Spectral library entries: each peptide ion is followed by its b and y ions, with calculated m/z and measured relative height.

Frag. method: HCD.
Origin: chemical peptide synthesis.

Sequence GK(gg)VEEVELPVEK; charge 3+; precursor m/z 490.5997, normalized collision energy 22
147.113:4 = y1+
236.642:20 = y4++
264.642:2 = b4++
276.155:6 = y2+
293.184:10 = y5++
300.167:9 = b2+
329.164:11 = b5++
357.705:4 = y6++
375.224:3 = y3+
378.698:10 = b6++
399.235:10 = b3+
407.239:15 = y7++
443.219:15 = b7++
471.761:2 = y8++
472.277:97 = y4+
499.761:7 = b8++
528.278:12 = b4+
536.282:3 = y9++
585.361:58 = y5+
585.816:4 = y10++
657.320:84 = b5+
662.343:1 = b11++
714.403:100 = y6+
756.389:30 = b6+
813.472:15 = y7+
885.431:43 = b7+
942.514:7 = y8+
998.515:6 = b8+

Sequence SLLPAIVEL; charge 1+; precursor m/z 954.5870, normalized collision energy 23
314.207:4 = b3+
360.213:2 = y3+
411.260:3 = b4+
482.297:24 = b5+
595.381:55 = b6+
641.387:100 = y6+
694.450:48 = b7+
754.471:11 = y7+
823.492:33 = b8+

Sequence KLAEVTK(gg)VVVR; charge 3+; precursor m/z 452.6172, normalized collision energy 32
175.119:21 = y1+
236.666:1 = y4++
242.186:2 = b2+
274.187:24 = y2+
313.223:3 = b3+
357.735:5 = y5++
373.256:75 = y3+
408.259:8 = y6++
442.266:9 = b4+
442.764:1 = b7++
457.793:2 = y7++
472.324:100 = y4+
492.298:1 = b8++
522.314:2 = y8++
541.334:17 = b5+
614.375:2 = y10++
642.382:11 = b6+
714.462:16 = y5+
815.510:10 = y6+
884.520:3 = b7+
914.578:3 = y7+

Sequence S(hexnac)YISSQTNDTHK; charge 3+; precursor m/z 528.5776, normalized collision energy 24
147.113:9 = y1+
284.172:5 = y2+
385.219:9 = y3+
465.717:6 = y8++
500.246:7 = y4+
509.233:39 = y9++
565.775:100 = y10++
614.289:10 = y5+
647.307:7 = y11++
715.337:23 = y6+
843.396:12 = y7+
930.428:33 = y8+
1017.460:87 = y9+
1130.544:24 = y10+

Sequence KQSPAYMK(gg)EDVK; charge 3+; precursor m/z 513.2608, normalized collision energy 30
147.113:37 = y1+
221.126:4 = b4++
246.181:66 = y2+
257.161:6 = b2+
344.193:24 = b3+
361.208:11 = y3+
366.698:7 = y5++
432.218:21 = y6++
490.251:39 = y4+
512.283:85 = b5+
513.750:20 = y7++
597.795:15 = y9++
641.311:6 = y10++
646.801:11 = b10++
675.346:78 = b6+
696.335:7 = b11++
732.389:100 = y5+
806.387:30 = b7+
863.429:72 = y6+
1026.492:21 = y7+
1097.530:5 = y8+
1194.582:5 = y9+

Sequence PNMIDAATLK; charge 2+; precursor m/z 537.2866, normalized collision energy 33
147.113:35 = y1+
212.103:100 = b2+
260.197:18 = y2+
343.143:33 = b3+
361.245:17 = y3+
432.282:13 = y4+
456.228:7 = b4+
503.319:30 = y5+
571.254:10 = b5+
618.346:91 = y6+
642.292:3 = b6+
731.430:45 = y7+
862.470:60 = y8+
976.513:55 = y9+

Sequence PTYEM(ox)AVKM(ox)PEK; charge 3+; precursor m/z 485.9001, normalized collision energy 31
147.113:36 = y1+
199.108:33 = b2+
276.155:3 = y2+
324.673:5 = y5++
362.171:5 = b3+
373.208:39 = y3+
374.207:9 = y6++
409.726:3 = y7++
483.243:20 = y8++
491.214:18 = b4+
520.244:18 = y4+
542.246:5 = b9++
547.765:26 = y9++
590.772:2 = b10++
629.296:73 = y10++
638.249:12 = b5+
648.339:92 = y5+
679.820:100 = y11++
709.286:18 = b6+
747.407:14 = y6+
808.355:9 = b7+
818.444:14 = y7+
936.450:8 = b8+
965.479:6 = y8+
1094.522:5 = y9+

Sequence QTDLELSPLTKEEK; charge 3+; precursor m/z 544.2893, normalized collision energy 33
147.113:12 = y1+
230.114:6 = b2+
276.155:16 = y2+
317.674:2 = y5++
345.140:3 = b3+
374.216:3 = y6++
405.198:6 = y3+
422.742:100 = y7++
458.225:3 = b4+
466.258:49 = y8++
522.800:18 = y9++
533.293:10 = y4+
634.341:37 = y5+
643.864:10 = y11++
700.351:3 = b6+
701.377:12 = y12++
742.878:2 = b13++
747.425:19 = y6+
751.901:6 = y13++
787.383:1 = b7+
844.477:76 = y7+
931.509:27 = y8+
1044.594:7 = y9+
1173.636:3 = y10+